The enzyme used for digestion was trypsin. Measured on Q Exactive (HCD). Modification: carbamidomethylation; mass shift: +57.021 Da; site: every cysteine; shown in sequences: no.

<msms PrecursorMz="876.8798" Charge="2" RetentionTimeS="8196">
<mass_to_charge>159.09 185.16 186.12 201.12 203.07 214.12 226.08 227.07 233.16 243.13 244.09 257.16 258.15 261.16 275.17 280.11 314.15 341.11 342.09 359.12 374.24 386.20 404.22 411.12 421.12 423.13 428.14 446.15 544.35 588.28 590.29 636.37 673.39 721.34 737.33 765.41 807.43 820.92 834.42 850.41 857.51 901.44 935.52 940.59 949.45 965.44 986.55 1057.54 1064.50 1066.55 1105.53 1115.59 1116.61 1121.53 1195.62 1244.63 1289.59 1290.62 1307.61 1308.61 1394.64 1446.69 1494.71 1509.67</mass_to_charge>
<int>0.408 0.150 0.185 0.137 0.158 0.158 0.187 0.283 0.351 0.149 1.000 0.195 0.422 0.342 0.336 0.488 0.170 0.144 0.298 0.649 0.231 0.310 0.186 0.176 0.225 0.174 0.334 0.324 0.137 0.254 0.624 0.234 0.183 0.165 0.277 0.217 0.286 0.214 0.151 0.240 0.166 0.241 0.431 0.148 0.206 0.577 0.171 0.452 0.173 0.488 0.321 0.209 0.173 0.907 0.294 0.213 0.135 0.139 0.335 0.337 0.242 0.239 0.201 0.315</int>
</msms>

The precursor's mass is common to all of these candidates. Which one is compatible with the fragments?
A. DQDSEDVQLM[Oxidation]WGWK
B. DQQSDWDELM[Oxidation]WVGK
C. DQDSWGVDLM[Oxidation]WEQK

C; DQDSWGVDLM[Oxidation]WEQK. Matched fragment ions of the b and y series: 6 for A, 2 for B and 14 for C.

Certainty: confident, 99%
Explained peaks: 159.09 = immonium W; 203.07 = int. DS; 226.08 = b2-H2O; 227.07 = b2-NH3; 244.09 = b2; 257.16 = y2-H2O; 258.15 = y2-NH3; 275.17 = y2; 341.11 = b3-H2O; 342.09 = b3-NH3; 359.12 = b3; 386.20 = y3-H2O; 404.22 = y3; 428.14 = b4-H2O; 446.15 = b4; 590.29 = y4; 737.33 = y5; 850.41 = y6; 901.44 = y7-CH4SO; 965.44 = y7; 1057.54 = y9-CH4SO; 1064.50 = y8; 1121.53 = y9; 1289.59 = y10-H2O; 1307.61 = y10; 1308.61 = y10 isotope; 1394.64 = y11; 1509.67 = y12